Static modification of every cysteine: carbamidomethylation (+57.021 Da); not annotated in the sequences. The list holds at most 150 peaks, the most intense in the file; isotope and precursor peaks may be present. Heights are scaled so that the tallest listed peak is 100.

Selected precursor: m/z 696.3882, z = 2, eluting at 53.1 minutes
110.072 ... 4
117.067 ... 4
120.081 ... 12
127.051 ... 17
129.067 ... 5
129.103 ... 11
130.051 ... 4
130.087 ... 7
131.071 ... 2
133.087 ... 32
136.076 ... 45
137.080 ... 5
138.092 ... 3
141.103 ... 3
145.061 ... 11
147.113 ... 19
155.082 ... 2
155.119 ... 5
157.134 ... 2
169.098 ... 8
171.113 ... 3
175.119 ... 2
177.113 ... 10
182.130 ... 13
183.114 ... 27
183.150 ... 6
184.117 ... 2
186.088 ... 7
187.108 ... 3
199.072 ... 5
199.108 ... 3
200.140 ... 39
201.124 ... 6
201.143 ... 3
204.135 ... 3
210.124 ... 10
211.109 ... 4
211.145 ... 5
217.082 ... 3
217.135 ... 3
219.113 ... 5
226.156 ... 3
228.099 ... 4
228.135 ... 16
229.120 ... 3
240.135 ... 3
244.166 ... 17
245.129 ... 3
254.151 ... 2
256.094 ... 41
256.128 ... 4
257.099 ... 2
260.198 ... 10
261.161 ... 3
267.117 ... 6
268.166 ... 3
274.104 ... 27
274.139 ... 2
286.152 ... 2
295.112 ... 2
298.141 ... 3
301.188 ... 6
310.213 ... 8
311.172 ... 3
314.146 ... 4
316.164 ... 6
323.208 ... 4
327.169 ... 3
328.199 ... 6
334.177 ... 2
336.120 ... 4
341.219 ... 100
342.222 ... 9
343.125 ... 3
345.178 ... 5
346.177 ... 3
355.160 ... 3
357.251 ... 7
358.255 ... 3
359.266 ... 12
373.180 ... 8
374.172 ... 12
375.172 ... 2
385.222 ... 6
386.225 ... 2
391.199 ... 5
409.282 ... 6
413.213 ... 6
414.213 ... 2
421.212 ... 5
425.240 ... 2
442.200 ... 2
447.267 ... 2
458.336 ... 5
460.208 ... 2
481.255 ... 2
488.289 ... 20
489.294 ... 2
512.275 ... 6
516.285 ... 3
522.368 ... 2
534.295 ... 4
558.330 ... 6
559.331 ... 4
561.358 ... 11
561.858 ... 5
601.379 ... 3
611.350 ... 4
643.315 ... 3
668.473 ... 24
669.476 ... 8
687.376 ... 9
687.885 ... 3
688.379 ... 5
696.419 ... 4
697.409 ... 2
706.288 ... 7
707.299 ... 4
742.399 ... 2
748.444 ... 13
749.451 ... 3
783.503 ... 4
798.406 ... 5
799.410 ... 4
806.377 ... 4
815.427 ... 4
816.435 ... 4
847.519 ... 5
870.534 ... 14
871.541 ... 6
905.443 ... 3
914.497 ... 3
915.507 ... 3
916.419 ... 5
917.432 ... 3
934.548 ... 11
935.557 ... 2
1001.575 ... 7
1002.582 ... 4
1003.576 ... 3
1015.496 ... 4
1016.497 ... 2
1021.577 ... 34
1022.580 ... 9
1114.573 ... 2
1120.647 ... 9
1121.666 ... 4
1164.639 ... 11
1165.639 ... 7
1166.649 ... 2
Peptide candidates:
#1 QVYMSDPLVVLK 99%
PTMs: none; Calculated monoisotopic mass: 1390.7530 Da; Error: +6.3 ppm; Matched intensity: 30%; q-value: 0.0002; Measured neutral mass: 1390.762 Da; Residues the ladder does not order: Q1-V2, P7-L8
What each peak is:
ion	m/z
immonium Y	136.076
a2+	200.140
y6+	668.473
y1+	147.113
b2+	228.135
y8+	870.534
b3-NH3+	374.172
y3+	359.266
y1-H2O+	129.103
y10+	1164.639
y2+	260.198
b2-H2O+	210.124
prec-H2O++	687.376
y6+ isotope	669.476
PLV internal	310.213
y10+ isotope	1165.639
y1-NH3+	130.087
y9+	1001.575
b6-H2O+	706.288
y8+ isotope	871.541
PLVV internal	409.282
b3+	391.199
immonium Y isotope	137.080
b8-H2O+	916.419
y4+	458.336
b2-NH3+	211.109
y9+ isotope	1002.582
y7+	783.503
b9-H2O+	1015.496
a2+ isotope	201.143
DPLV internal	425.240
b3-NH3+ isotope	375.172
y10+ 2nd isotope	1166.649
b9-H2O+ isotope	1016.497
b10-H2O+	1114.573
PLVVL internal	522.368

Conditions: Protein cleavage by trypsin. Spectra from Q Exactive HF-X, fragmentation method HCD.